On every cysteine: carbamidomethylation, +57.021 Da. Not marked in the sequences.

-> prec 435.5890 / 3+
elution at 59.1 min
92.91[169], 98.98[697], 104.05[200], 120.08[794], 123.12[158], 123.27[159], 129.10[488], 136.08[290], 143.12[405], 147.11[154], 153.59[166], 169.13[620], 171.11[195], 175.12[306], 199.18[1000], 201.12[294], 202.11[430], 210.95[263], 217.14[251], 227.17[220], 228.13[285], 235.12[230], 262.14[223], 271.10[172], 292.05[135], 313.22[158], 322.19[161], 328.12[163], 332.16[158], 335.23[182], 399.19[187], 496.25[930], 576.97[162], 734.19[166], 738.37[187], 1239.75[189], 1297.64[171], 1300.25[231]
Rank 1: LILGGIEIPHDK
P(correct): 0.90
Modifications: none
Chemical formula: C60H101N15O17
Theoretical neutral mass: 1303.7500 Da
Precursor error: -3.7 ppm
Bonds covered: 6 of 11
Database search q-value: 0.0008
From protein: 2-C-methyl-D-erythritol 2,4-cyclodiphosphate synthase (ispF, A0A0K2GFY9)
Taxon: Nitrospira moscoviensis
Peak annotations: y1 at 147.11, y2 at 262.14, y3 at 399.19, y4 at 496.25, y6 at 738.37, b2 at 227.17, y1-H2O at 129.10, a2 at 199.18, int LGG at 228.13

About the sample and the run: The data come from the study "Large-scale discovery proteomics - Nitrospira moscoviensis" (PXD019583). The sample is from Nitrospira moscoviensis. The sample: run type: fraction series; strain: M-1; genome: NZ_CP011801.1; material: cells; medium: NOB mineral salts medium with nitrite; setting: membrane bioreactor, steady state; extract: soluble protein fraction, high pH reversed-phase fractionated; fraction: high pH fraction 8. The sample was digested using trypsin. The spectra were recorded on Q Exactive.